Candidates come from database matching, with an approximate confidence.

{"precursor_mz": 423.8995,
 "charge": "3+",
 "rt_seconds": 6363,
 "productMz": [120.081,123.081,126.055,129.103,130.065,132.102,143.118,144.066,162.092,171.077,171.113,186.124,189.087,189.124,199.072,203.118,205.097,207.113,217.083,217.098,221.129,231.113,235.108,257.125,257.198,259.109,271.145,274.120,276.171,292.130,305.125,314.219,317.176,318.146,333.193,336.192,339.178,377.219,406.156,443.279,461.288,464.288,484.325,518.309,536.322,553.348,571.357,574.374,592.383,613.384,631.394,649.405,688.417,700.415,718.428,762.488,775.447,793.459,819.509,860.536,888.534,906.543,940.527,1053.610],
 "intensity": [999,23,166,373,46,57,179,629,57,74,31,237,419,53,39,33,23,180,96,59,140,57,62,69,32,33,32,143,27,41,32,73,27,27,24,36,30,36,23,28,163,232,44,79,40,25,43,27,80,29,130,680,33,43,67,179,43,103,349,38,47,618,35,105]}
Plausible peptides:
1. DTFSGIGKKFGL: 99%
Modified residues: none
Formula: C59H92N14O17
Calculated monoisotopic mass: 1268.6765 Da
Backbone bonds with an ion: 10 of 11
Protein's organism: Homo sapiens
Order not fixed by the main ion series: D1-T2
Ion assignments: 132.102 (y(1)+); 189.124 (y(2)+); 336.192 (y(3)+); 464.288 (y(4)+); 592.383 (y(5)+); 649.405 (y(6)+); 762.488 (y(7)+); 819.509 (y(8)+); 906.543 (y(9)+); 1053.610 (y(10)+); 217.083 (b(2)+); 171.113 (y(2)-H2O+); 888.534 (y(9)-H2O+); 518.309 (y(10)-H2O++); 199.072 (b(2)-H2O+); 189.087 (a(2)+); 186.124 (internal GK); 205.097 (internal FG); 207.113 (internal FS-CO); 217.098 (internal FS-H2O); 235.108 (internal FS); 257.198 (internal KK); 274.120 (internal FSG-H2O); 276.171 (internal KF); 292.130 (internal FSG); 314.219 (internal GKK); 333.193 (internal KFG); 461.288 (internal GKKF); 120.081 (immonium F)

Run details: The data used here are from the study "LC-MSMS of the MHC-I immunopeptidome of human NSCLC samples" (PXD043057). Sample species: Homo sapiens. Recorded for this sample: material: lung tumor tissue; clinical group: non-small cell lung carcinoma; extract: MHC class I immunoprecipitation (W6/32), eluted peptides. Digestion: none; peptides measured without protease treatment. Measurements were performed with orbitrap as the instrument.